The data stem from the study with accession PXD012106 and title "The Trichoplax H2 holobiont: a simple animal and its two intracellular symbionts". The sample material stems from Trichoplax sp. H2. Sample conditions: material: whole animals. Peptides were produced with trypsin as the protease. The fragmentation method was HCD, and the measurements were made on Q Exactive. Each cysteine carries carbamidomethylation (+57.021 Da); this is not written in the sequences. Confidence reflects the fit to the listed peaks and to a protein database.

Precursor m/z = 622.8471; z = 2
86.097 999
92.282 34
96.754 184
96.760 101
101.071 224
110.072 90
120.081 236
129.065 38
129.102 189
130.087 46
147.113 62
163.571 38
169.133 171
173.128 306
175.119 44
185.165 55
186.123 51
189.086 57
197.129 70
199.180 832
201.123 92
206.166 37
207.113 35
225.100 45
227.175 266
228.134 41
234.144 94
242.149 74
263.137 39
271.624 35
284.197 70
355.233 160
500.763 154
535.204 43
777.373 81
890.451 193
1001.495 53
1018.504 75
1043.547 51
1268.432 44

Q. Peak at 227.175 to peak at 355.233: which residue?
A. Observed 128.058, residue mass 128.059, matched to glutamine (Q).

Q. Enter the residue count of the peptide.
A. Number of residues: 11.

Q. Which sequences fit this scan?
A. IIQLNNTDVSK (confidence 99%)

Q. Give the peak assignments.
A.
y1 +K	147.113
y2 +S	234.144
y7	777.373
y8 +L	890.451
y9 +Q	1018.504
b2 +II	227.175
b3 +Q	355.233
y1-H2O	129.102
y1-NH3	130.087
y9-NH3	1001.495
y9-H2O 2+	500.763
a2	199.180
internal-LN	228.134
internal-IQ	242.149
imm(L/I)	86.097
imm(Q)	101.071

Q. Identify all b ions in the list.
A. b2 and b3.

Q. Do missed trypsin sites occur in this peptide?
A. It has none.